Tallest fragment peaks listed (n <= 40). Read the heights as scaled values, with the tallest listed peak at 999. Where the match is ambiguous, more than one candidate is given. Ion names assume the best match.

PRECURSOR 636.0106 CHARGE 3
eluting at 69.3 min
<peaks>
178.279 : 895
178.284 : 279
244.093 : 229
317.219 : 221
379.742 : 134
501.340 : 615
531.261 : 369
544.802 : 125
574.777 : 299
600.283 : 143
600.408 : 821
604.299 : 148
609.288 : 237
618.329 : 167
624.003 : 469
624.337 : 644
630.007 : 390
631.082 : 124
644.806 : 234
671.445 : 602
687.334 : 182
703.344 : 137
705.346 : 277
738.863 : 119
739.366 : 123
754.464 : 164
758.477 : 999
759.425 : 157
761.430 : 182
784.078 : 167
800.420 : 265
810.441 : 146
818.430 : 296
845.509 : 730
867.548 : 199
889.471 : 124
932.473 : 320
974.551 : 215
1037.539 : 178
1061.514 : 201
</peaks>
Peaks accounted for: 317.219 is y3; 501.340 is y5; 600.408 is y6; 671.445 is y7; 758.477 is y8; 379.742 is y8^2; 845.509 is y9; 974.551 is y10; 544.802 is y11^2; 604.299 is b5; 705.346 is b6; 818.430 is b7; 932.473 is b8; 1061.514 is b9; 687.334 is b6-18; 800.420 is b7-18; 630.007 is parent-18^3; 244.093 is internal NE
Peptide matches: {"TPLYETLNESSAVALAVK": "98%"}
Modifications: none
Chemical formula: C85H140N20O29
Calculated mass: 1905.0095 Da
Precursor mass error: +0.2 ppm
Share of listed intensity explained: 55%
Bonds covered: 10 of 17
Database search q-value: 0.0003
Measured neutral mass: 1905.010 Da

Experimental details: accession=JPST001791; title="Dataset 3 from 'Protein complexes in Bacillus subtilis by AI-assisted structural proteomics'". Sampled organism(s): Bacillus subtilis subsp. subtilis str. 168. The sample: strain: 168; material: cells, soluble proteome; treatment: in-cell crosslinking with DSSO; extract: crosslinked peptides enriched by cation exchange and size exclusion chromatography. The protease here was trypsin. Data acquired on Orbitrap Fusion Lumos.